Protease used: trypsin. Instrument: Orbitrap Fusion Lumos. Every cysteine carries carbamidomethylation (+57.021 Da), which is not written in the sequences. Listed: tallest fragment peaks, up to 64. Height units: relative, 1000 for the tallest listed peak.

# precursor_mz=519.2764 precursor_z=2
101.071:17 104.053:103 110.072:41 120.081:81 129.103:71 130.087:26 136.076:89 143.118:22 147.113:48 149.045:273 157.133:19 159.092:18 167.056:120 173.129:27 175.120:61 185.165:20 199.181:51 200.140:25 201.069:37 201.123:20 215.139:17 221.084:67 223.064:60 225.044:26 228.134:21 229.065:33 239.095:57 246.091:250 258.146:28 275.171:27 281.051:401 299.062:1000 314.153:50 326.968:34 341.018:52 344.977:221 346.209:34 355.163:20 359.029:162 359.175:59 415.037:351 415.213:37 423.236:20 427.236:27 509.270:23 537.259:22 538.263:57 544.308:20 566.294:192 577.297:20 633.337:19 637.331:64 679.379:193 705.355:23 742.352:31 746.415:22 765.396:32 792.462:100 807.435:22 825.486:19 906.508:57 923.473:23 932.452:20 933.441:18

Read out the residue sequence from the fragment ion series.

With a charge of 2+, the precursor at m/z 519.2764 amounts to 1036.538 Da as a neutral molecule.

y-ion series, C-terminus onward, starting at 19.018 (water plus a proton):
y1 147.113: +128.095 = K
y2 275.171: +128.058 = Q
y3 346.209: +71.038 = A
y4 509.270: +163.061 = Y
y5 566.294: +57.024 = G
y6 679.379: +113.085 = L/I
y7 792.462: +113.083 = L/I
y8 906.508: +114.046 = N
Last y -> MH+ (whole peptide): 131.04 = M

b ions read from the N-terminal end; the starting point is a proton (1.007):
b2 246.091: +245.084 = a gap that may be M + N (this step gives no order)
b3 359.175: +113.084 = L/I

Match = MNILGYAQK, mass (calc.) = 1036.538 Da. Telling L from I takes more than these masses.

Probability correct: 99%
Fragment assignments: 246.091 -> b2 | 679.379 -> y6 | 566.294 -> y5 | 104.053 -> immonium M | 792.462 -> y7 | 136.076 -> immonium Y | 129.103 -> y1-H2O | 359.175 -> b3 | 906.508 -> y8 | 147.113 -> y1 | 346.209 -> y3 | 229.065 -> b2-NH3 | 258.146 -> y2-NH3 | 275.171 -> y2 | 130.087 -> y1-NH3 | 509.270 -> y4 | 101.071 -> immonium Q